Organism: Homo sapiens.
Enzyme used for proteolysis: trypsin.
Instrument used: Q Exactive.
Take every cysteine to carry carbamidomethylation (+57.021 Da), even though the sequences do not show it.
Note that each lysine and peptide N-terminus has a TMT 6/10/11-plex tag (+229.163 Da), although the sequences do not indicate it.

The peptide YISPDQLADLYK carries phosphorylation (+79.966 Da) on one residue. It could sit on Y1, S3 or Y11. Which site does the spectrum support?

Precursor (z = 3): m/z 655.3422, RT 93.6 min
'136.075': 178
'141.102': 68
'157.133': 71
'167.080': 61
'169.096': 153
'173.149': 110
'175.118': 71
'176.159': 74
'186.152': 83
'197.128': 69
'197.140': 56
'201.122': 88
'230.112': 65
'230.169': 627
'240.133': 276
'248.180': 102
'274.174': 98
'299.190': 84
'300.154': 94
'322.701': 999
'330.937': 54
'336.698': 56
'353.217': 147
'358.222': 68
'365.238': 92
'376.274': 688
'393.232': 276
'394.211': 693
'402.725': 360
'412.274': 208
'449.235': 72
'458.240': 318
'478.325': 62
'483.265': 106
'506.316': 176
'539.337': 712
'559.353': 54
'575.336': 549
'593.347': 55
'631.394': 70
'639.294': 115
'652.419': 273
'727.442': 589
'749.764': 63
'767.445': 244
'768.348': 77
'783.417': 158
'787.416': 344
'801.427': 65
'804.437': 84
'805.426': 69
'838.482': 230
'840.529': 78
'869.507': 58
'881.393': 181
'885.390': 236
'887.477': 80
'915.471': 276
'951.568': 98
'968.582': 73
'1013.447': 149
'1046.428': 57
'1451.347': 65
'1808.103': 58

ion(s): b1 at 393.232 and b2 at 506.316 | fits: S3 | does not fit: Y1. The evidence from y2 at 539.337, y3 at 652.419 and y4 at 767.445 fits S3 and not Y11. The site turns out to be S3: YIS[+79.9663]PDQLADLYK.

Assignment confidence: 99%
Annotated peaks:
m/z 539.337: y2
m/z 376.274: y1
m/z 230.169: whole tag
m/z 575.336: b3-98
m/z 787.416: b5-98
m/z 393.232: b1
m/z 915.471: b6-98
m/z 652.419: y3
m/z 767.445: y4
m/z 885.390: b5
m/z 838.482: y5
m/z 136.075: Y immonium
m/z 506.316: b2
m/z 1013.447: b6
m/z 951.568: y6
m/z 300.154: int(LAD)
m/z 365.238: a1
m/z 478.325: a2